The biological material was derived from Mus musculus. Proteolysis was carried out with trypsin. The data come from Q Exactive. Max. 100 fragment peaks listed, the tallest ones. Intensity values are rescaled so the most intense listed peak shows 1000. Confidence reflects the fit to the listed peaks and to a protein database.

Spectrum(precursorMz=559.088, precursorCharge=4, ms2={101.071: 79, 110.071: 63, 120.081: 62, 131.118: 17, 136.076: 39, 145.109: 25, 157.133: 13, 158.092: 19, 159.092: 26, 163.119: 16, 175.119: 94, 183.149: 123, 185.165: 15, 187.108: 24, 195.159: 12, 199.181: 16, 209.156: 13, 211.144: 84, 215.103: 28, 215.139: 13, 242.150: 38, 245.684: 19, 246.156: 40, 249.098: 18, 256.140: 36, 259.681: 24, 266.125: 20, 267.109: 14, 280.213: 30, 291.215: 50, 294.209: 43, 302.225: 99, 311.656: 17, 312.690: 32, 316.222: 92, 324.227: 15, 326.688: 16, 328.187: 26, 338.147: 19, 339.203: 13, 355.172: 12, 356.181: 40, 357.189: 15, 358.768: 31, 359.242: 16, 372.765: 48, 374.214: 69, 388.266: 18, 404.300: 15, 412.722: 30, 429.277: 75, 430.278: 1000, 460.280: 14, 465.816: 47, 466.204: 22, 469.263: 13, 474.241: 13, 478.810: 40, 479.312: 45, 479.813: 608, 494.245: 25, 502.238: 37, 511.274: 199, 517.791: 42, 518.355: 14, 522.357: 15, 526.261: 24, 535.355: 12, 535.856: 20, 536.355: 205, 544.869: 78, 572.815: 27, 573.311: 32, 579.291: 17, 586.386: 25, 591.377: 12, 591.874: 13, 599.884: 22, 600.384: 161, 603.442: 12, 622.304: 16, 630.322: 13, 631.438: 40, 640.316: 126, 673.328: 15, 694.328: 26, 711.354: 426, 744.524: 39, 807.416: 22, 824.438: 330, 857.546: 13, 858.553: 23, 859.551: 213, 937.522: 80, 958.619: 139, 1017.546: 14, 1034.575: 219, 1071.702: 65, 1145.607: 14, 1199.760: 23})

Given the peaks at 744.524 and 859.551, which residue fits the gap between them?
For a gap of 115.027, the match is aspartate (D), with residue mass 115.027.

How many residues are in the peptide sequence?
Its length is 17 residues.

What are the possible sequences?
(+144.10)-K(+144.10)TLIDVLQPLIAEHQAR
Confidence in the match: very high, 99%

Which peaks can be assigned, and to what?
101.071 is imm. Q, 110.071 is imm. H, 145.109 is whole tag, 158.092 is y1-NH3, 175.119 is y1, 183.149 is int PL-CO, 187.108 is int DV-CO, 209.156 is b1++, 211.144 is int PL, 215.103 is int DV, 215.139 is int TL, 242.150 is int LQ, 246.156 is y2, 249.098 is int EH-H2O, 256.140 is y4++, 259.681 is b2++, 266.125 is int HQ, 267.109 is int EH, 311.656 is y5-H2O++, 316.222 is b3++, 324.227 is int PLI, 328.187 is int IDV, 338.147 is int AEH, 339.203 is int LQP, 356.181 is y6++, 357.189 is y3-NH3, 372.765 is b4++, 374.214 is y3, 412.722 is y7++, 430.278 is b5++, 466.204 is int AEHQ, 469.263 is y8++, 479.813 is b6++, 494.245 is y4-NH3, 511.274 is y4, 517.791 is y9++, 518.355 is b2, 536.355 is b7++, 572.815 is y10-H2O++, 573.311 is y10-NH3++, 591.377 is b8-H2O++, 591.874 is b8-NH3++, 600.384 is b8++, 603.442 is a3, 622.304 is y5-H2O, 631.438 is b3, 640.316 is y5, 694.328 is y6-NH3, 711.354 is y6, 744.524 is b4, 807.416 is y7-NH3, 824.438 is y7, 859.551 is b5, 937.522 is y8, 958.619 is b6, 1017.546 is y9-NH3, 1034.575 is y9, 1071.702 is b7, 1145.607 is y10-NH3, 1199.760 is b8

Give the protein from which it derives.
Tryptophan--tRNA ligase, cytoplasmic (Wars1, P32921), residues 436 to 452.

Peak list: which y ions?
y1, y2, y3, y4, y5, y6, y7, y8 and y9.

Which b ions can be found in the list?
b1, b2, b3, b4, b5, b6, b7 and b8.

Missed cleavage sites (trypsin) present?
1, C-terminal to K1.